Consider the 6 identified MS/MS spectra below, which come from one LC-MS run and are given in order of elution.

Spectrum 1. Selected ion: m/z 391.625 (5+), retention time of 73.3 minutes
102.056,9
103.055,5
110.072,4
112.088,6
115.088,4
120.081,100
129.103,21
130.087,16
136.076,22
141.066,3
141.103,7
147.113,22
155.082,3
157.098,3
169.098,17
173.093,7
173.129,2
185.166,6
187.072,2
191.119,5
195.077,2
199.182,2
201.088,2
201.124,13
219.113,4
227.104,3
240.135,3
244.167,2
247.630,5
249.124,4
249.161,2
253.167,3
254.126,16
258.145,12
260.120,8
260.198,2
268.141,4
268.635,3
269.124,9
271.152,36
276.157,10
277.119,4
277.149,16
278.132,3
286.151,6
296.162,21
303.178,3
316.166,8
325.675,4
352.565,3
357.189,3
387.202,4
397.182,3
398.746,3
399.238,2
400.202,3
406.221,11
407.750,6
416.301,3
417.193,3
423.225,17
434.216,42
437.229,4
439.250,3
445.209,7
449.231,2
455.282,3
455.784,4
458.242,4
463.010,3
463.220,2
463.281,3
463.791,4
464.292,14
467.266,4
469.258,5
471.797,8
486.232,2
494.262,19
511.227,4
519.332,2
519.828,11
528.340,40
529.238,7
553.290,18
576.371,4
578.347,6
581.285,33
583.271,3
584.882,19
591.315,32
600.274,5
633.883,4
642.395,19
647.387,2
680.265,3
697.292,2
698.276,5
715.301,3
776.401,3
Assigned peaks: {"147.113": "y1", "260.198": "y2", "416.301": "y3", "471.797": "y7++", "528.340": "y8++", "352.565": "y8+++", "584.882": "y9++", "642.395": "y10++", "201.088": "b2", "357.189": "b3", "486.232": "b4", "600.274": "b5", "129.103": "y1-H2O", "130.087": "y1-NH3", "463.281": "y7-NH3++", "519.332": "y8-H2O++", "519.828": "y8-NH3++", "576.371": "y9-NH3++", "633.883": "y10-NH3++", "173.093": "a2", "102.056": "immonium E", "112.088": "immonium R-NH3"}
Sequence: AERENADIIREQIRLK
ID confidence: firm
Also possible: none in contention
Chemical formula: C82H144N28O27 | Observed mass: 1953.089 Da | Residues whose order the peaks leave open: A1-E2, R10-I13

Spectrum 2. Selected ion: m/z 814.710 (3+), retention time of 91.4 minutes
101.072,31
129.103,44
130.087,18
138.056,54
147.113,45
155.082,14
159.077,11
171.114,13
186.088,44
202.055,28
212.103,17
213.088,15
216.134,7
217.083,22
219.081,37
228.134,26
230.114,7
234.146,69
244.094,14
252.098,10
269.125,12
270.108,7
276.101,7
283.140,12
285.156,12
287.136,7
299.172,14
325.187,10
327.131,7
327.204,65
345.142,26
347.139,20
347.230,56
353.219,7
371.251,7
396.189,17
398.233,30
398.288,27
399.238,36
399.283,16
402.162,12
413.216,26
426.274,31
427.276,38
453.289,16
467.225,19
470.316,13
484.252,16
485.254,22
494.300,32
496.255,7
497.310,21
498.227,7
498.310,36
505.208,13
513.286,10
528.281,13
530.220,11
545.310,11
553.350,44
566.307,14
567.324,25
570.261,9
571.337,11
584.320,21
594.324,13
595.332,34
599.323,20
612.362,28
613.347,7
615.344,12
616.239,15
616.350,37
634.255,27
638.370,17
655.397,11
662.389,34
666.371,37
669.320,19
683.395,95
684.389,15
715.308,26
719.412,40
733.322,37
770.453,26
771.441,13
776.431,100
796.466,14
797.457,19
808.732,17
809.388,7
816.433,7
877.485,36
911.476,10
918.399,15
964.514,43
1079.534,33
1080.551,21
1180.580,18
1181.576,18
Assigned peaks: {"147.113": "y1", "234.146": "y2", "347.230": "y3", "494.300": "y4", "662.389": "y6", "719.412": "y7", "776.431": "y8", "877.485": "y9", "964.514": "y10", "1079.534": "y11", "1180.580": "y12", "219.081": "b2", "347.139": "b3", "505.208": "b5", "634.255": "b6", "733.322": "b7", "918.399": "b9", "129.103": "y1-H2O", "130.087": "y1-NH3", "216.134": "y2-H2O", "155.082": "b2-CH4SO", "283.140": "b3-CH4SO", "616.239": "b6-H2O", "669.320": "b7-CH4SO", "715.308": "b7-H2O", "212.103": "GGP internal", "269.125": "QGT-H2O internal", "285.156": "VGQ internal", "287.136": "QGT internal", "327.131": "QTD-H2O internal", "345.142": "QTD internal", "402.162": "GQTD internal", "101.072": "immonium Q", "1181.576": "y12 isotope"}
Sequence: AM[Oxidation]QGTEVGQTDQTDSTGGPAFLSK
ID confidence: firm
Also possible: none in contention
Chemical formula: C100H160N28O41S | Source protein: Transport and Golgi organization protein 1 homolog (MIA3, Q5JRA6) | Location: 696-719 | Observed mass: 2441.108 Da | Residues whose order the peaks leave open: A1-M2, G4-T5, G8-Q9, T10-Q12, P19-A20

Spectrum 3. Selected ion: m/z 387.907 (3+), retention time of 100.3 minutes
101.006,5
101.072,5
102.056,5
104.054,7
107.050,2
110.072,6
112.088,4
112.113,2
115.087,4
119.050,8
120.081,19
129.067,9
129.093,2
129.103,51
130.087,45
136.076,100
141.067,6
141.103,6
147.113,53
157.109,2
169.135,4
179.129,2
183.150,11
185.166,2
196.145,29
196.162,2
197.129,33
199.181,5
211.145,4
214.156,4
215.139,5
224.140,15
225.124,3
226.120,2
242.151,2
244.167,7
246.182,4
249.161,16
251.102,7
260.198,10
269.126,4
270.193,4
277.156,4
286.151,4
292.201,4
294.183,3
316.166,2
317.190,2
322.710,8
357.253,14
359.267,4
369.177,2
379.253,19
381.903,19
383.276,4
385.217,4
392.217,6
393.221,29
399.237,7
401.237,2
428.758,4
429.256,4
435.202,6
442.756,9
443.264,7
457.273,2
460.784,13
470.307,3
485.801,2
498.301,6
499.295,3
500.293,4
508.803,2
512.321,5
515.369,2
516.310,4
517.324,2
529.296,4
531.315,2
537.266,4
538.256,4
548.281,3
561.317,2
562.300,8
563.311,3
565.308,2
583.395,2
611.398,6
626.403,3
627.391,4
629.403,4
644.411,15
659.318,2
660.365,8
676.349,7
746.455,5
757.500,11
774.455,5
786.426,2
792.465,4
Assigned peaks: {"147.113": "y1", "260.198": "y2", "359.267": "y3", "515.369": "y4", "644.411": "y5", "322.710": "y5++", "757.500": "y6", "379.253": "y6++", "460.784": "y7++", "517.324": "y8++", "242.151": "b2", "129.103": "y1-H2O", "130.087": "y1-NH3", "626.403": "y5-H2O", "627.391": "y5-NH3", "224.140": "b2-H2O", "225.124": "b2-NH3", "500.293": "b4-H2O", "786.426": "b6-NH3", "393.221": "b6-H2O++", "442.756": "b7-H2O++", "499.295": "b8-H2O++", "101.072": "a1", "214.156": "a2", "381.903": "prec-H2O+++", "249.161": "LY-CO internal", "277.156": "LY internal", "286.151": "ER internal", "399.237": "LER internal", "562.300": "YLER internal", "102.056": "immonium E", "112.088": "immonium R-NH3", "136.076": "immonium Y"}
Sequence: QLYLERVLK
ID confidence: firm
Also possible: none in contention
Chemical formula: C54H92N14O14 | Source protein: Actin-related protein 2 (ACTR2, P61160) | Location: 323-331 | Observed mass: 1160.699 Da | Residues whose order the peaks leave open: none

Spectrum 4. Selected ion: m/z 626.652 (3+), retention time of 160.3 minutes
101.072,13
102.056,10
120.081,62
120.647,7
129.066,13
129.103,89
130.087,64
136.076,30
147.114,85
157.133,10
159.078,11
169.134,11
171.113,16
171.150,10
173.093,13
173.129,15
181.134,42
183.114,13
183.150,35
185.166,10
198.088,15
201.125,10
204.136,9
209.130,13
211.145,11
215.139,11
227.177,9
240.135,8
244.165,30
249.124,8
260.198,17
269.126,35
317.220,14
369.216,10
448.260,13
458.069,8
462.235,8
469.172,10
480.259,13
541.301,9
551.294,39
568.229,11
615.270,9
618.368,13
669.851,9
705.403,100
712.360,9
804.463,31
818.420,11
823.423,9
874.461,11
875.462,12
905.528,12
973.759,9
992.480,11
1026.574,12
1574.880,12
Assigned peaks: {"147.114": "y1", "260.198": "y2", "317.220": "y3", "448.260": "y4", "618.368": "y6", "705.403": "y7", "804.463": "y8", "905.528": "y9", "129.103": "y1-H2O", "130.087": "y1-NH3", "469.172": "b6-H2O", "102.056": "a1", "159.078": "a2"}
Sequence: EGGAN[Deamidated]GVTATNTVSGLMGLK
ID confidence: good
Also possible: none in contention
Chemical formula: C77H132N22O30S | Source protein: Dihydropyrimidine dehydrogenase [NADP(+)] (DPYD, Q12882) | Location: 726-745 | Observed mass: 1876.934 Da | Residues whose order the peaks leave open: E1-N11, G15-L16

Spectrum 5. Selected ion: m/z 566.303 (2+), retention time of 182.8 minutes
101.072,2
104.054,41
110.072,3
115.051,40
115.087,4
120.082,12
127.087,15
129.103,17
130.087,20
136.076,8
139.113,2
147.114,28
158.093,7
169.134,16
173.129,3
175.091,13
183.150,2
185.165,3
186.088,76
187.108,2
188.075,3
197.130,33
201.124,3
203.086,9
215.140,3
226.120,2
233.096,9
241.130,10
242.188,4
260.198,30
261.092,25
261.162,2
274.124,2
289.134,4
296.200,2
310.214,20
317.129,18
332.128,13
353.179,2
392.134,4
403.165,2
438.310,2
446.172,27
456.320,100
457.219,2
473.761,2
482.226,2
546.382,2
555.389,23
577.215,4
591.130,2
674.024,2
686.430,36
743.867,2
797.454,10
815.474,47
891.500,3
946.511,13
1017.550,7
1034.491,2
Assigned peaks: {"147.114": "y1", "260.198": "y2", "456.320": "y4", "555.389": "y5", "686.430": "y6", "815.474": "y7", "946.511": "y8", "473.761": "y8++", "1017.550": "y9", "115.051": "b1", "186.088": "b2", "317.129": "b3", "446.172": "b4", "577.215": "b5", "129.103": "y1-H2O", "130.087": "y1-NH3", "242.188": "y2-H2O", "438.310": "y4-H2O", "158.093": "a2", "289.134": "a3", "169.134": "VP-CO internal", "175.091": "AM-CO internal", "197.130": "VP internal", "203.086": "AM internal", "233.096": "ME-CO internal", "261.092": "ME internal", "296.200": "VPV internal", "310.214": "PVL internal", "332.128": "AME internal", "392.134": "MEM internal", "104.054": "immonium M"}
Sequence: [Carbamyl]-AAMEMVPVLK
ID confidence: firm
Also possible: none in contention
Chemical formula: C49H86N12O14S2 | Source protein: Dimethylglycine dehydrogenase, mitochondrial (DMGDH, Q9UI17) | Location: 351-360 | Observed mass: 1130.591 Da | Residues whose order the peaks leave open: P7-V8

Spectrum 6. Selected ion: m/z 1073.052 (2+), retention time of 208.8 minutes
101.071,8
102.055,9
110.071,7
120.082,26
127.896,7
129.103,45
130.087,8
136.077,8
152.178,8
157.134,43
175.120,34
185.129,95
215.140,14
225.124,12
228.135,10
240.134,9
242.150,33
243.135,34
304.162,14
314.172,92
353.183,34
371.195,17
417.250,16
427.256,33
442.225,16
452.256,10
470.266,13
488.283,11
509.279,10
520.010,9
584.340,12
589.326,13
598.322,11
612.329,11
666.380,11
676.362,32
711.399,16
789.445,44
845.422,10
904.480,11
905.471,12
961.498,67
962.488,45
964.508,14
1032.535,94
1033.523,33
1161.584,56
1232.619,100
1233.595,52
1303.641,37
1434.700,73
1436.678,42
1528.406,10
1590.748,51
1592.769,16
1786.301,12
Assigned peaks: {"175.120": "y1", "304.162": "y2", "417.250": "y3", "488.283": "y4", "589.326": "y5", "676.362": "y6", "789.445": "y7", "904.480": "y8", "961.498": "y9", "1032.535": "y10", "1161.584": "y11", "1232.619": "y12", "1303.641": "y13", "1434.700": "y14", "1590.748": "y16", "185.129": "b2", "314.172": "b3", "427.256": "b4", "612.329": "b6", "711.399": "b7", "470.266": "y4-H2O", "157.134": "a2", "584.340": "a6", "215.140": "LE-CO internal", "225.124": "LE-H2O internal", "242.150": "LQ internal", "243.135": "LE internal", "353.183": "ELQ-H2O internal", "371.195": "ELQ internal", "101.071": "immonium Q", "102.055": "immonium E"}
Sequence: ALELQGVMAAEAGDLSTALER
ID confidence: firm
Also possible: none in contention
Chemical formula: C90H153N25O33S | Source protein: Tetratricopeptide repeat protein 36 (TTC36, A6NLP5) | Location: 53-73 | Observed mass: 2144.089 Da | Residues whose order the peaks leave open: A1-L2

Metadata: Taxon: Homo sapiens. Conditions of this sample: method: Q Exactive, LC-MS/MS. Proteins were subjected to digestion with trypsin. Fragmentation type: HCD.